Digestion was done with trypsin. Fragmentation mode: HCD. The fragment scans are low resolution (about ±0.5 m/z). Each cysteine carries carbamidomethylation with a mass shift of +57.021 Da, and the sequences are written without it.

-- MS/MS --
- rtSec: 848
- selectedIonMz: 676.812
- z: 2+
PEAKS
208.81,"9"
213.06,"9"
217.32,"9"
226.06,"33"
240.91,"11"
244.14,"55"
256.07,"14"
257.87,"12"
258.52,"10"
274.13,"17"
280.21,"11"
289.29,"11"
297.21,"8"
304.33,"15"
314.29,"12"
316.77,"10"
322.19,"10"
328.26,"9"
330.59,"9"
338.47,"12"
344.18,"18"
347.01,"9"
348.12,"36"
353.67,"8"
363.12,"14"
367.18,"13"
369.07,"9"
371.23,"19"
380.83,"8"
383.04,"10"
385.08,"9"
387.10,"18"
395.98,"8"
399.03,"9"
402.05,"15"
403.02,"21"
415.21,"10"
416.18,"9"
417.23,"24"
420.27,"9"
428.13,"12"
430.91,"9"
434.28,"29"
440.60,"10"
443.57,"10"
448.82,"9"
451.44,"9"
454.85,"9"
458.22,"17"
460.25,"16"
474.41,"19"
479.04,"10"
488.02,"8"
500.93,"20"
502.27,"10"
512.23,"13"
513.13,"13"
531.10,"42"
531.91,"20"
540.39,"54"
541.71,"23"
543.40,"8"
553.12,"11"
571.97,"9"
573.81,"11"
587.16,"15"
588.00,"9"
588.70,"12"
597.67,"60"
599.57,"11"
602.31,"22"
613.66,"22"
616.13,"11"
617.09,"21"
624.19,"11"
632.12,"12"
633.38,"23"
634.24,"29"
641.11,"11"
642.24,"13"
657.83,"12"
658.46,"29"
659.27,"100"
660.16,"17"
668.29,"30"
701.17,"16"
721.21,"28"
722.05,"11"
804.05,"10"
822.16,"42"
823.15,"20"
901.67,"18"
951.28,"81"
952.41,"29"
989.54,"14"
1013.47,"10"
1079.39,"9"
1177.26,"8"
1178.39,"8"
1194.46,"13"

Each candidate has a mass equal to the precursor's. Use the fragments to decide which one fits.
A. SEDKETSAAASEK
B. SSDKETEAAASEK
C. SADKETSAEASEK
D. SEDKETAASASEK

Best fit: C
Matched b and y ions per candidate: 6 for A, 7 for B, 18 for C and 7 for D.

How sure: 0.99
Ions assigned: 951.28 is y9, 597.67 is y11(2+), 540.39 is y10(2+), 531.10 is b5, 822.16 is y8, 952.41 is y9 iso1, 634.24 is y6, 721.21 is y7, 633.38 is y12(2+), 823.15 is y8 iso1, 531.91 is b5 iso1, 274.13 is b3, 701.17 is b7-18, 402.05 is b4, 256.07 is b3-18, 363.12 is y3, 513.13 is b5-18, 1194.46 is y11, 632.12 is b6, 722.05 is y7 iso1, 1079.39 is y10, 385.08 is b4-17, 395.98 is b8(2+)